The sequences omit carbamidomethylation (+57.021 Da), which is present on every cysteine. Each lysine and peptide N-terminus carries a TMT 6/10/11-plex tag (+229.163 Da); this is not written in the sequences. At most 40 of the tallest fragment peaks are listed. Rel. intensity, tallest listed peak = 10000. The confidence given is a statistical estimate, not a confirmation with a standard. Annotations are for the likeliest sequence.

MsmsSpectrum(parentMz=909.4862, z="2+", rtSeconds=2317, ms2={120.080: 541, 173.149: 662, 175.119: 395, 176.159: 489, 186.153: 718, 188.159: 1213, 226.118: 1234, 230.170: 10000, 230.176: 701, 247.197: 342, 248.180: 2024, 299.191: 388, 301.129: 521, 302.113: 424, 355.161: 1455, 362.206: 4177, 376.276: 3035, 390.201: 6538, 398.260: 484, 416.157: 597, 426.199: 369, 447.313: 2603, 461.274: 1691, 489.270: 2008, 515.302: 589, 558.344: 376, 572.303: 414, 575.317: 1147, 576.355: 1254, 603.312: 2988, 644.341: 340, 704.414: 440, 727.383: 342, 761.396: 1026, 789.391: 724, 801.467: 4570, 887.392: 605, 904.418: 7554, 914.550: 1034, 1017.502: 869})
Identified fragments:
| m/z | ion |
|---|---|
| 376.28 | y1 |
| 447.31 | y2 |
| 576.36 | y3 |
| 704.41 | y4 |
| 801.47 | y5 |
| 914.55 | y6 |
| 390.20 | b1 |
| 489.27 | b2 |
| 603.31 | b3 |
| 789.39 | b4 |
| 904.42 | b5 |
| 1017.50 | b6 |
| 558.34 | y3-H2O |
| 887.39 | b5-NH3 |
| 362.21 | a1 |
| 461.27 | a2 |
| 575.32 | a3 |
| 761.40 | a4 |
| 226.12 | int PQ |
| 301.13 | int NW |
| 302.11 | int WD |
| 355.16 | int PQE |
| 416.16 | int NWD |
| 426.20 | int PQEA |
| 230.17 | whole tag |
Top hit: CVNWDLPQEAK
Assignment confidence: confident, 99%
Modifications: only the fixed ones | Chemical formula: C75[13C]8H130N18[15N]2O23S | Theoretical neutral mass: 1816.9548 Da | Mass error: +1.7 ppm | Matched intensity: 86% | Bond coverage: 10 of 10 | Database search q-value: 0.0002 | Protein match: Phosphatidylinositol 3-kinase catalytic subunit type 3 (Pik3c3, O88763) | Location: 336-346 | Species: Rattus norvegicus | Observed mass: 1816.958 Da

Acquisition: The sample derives from Rattus norvegicus. Recorded for this sample: material: whole brain. Protease for the digest: trypsin. The peptide ions were fragmented by HCD; the mass spectrometer was Orbitrap Fusion.